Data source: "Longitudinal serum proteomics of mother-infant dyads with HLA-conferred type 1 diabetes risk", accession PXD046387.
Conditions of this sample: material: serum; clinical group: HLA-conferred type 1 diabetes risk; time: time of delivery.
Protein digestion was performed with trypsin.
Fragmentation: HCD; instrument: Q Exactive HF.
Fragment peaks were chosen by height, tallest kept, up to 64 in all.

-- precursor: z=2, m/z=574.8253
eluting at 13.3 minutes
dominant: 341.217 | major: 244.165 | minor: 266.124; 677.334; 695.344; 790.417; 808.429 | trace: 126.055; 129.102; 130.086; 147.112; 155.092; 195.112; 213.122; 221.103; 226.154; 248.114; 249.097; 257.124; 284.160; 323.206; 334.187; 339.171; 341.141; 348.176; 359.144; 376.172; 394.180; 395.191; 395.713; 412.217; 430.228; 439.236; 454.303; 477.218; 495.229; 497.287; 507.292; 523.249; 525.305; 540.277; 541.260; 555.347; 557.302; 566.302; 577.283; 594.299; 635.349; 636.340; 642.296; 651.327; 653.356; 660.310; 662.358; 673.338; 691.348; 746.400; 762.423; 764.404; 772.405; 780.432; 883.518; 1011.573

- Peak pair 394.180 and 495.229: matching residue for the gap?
  A difference of 101.049 is observed; it matches threonine (T), residue mass 101.048.

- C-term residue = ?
  The residue is lysine (K).

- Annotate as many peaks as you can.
  * 341.217 = y3
* 244.165 = y2
* 677.334 = b6-H2O
* 790.417 = b7-H2O
* 266.124 = b2
* 808.429 = b7
* 695.344 = b6
* 249.097 = b2-NH3
* 226.154 = y2-H2O
* 147.112 = y1
* 594.299 = b5
* 323.206 = y3-H2O
* 883.518 = y8
* 780.432 = a7
* 129.102 = y1-H2O
* 376.172 = b3-H2O
* 1011.573 = y9
* 339.171 = b6-H2O²⁺
* 348.176 = b6²⁺
* 195.112 = int PP
* 495.229 = b4
* 130.086 = y1-NH3
* 394.180 = b3
* 248.114 = b2-H2O
* 497.287 = y9-H2O²⁺
* 566.302 = a5
* 477.218 = b4-H2O
* 395.713 = b7-H2O²⁺
* 454.303 = y4
* 257.124 = int QQ
* 430.228 = int QTVT
* 555.347 = y5

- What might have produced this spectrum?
  * HQQTVTIPPK [99%]

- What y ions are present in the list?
  y1, y2, y3, y4, y5, y8 and y9.